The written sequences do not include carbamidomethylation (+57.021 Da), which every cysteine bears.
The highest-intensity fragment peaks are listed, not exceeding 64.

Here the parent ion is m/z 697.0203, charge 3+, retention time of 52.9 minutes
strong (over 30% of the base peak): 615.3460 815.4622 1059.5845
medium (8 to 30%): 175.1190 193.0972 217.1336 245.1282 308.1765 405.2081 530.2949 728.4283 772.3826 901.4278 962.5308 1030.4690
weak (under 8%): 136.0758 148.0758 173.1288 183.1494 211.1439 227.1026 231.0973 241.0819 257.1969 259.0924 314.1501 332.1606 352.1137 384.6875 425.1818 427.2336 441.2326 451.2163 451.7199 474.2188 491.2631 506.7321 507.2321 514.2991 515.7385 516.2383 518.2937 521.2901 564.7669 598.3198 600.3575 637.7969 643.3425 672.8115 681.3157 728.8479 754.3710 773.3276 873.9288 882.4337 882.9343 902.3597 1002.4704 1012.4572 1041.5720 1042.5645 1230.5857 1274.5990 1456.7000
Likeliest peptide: KKGEAEEEEPFSLPLTER
Chance of being right: 99%
PTMs: none
Chemical formula: C91H145N23O33
Precursor mass error: +0.7 ppm
Bond coverage: 13 of 17
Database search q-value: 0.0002
Species: Mus musculus
Neutral mass: 2088.039 Da
Residues the ladder does not order: G3-A5, T16-E17
Explained peaks: y(1) = 175.1190, internal LP-CO = 183.1494, internal LP = 211.1439, internal PF-CO = 217.1336, internal EP = 227.1026, internal TE = 231.0973, internal EE-H2O = 241.0819, internal PF = 245.1282, b(2) = 257.1969, internal EE = 259.0924, y(5)^2 = 308.1765, internal PFS-H2O = 314.1501, internal PFS = 332.1606, y(3) = 405.2081, internal PLTE = 441.2326, b(8)^2 = 451.2163, b(8)^2 isotope = 451.7199, b(9)-H2O^2 = 506.7321, b(5) = 514.2991, b(9)^2 = 515.7385, y(4) = 518.2937, y(9)-H2O^2 = 521.2901, y(9)^2 = 530.2949, y(5)-NH3 = 598.3198, y(5) = 615.3460, b(11)^2 = 637.7969, b(6) = 643.3425, b(12)^2 = 681.3157, y(6) = 728.4283, b(13)-H2O^2 = 728.8479, b(7)-H2O = 754.3710, b(7) = 772.3826, y(7) = 815.4622, b(8) = 901.4278, y(8) = 962.5308, a(9) = 1002.4704, b(9)-H2O = 1012.4572, b(9) = 1030.4690, y(9)-H2O = 1041.5720, y(9)-NH3 = 1042.5645, y(9) = 1059.5845, b(11) = 1274.5990, b(13)-H2O = 1456.7000

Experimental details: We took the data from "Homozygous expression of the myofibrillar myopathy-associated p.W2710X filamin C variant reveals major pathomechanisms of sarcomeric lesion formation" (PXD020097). Sample species: Mus musculus. Experimental condition: material: soleus muscle fiber sarcoplasm, laser-microdissected; extract: tryptic digest. enzyme=trypsin. The spectra were recorded on Q Exactive.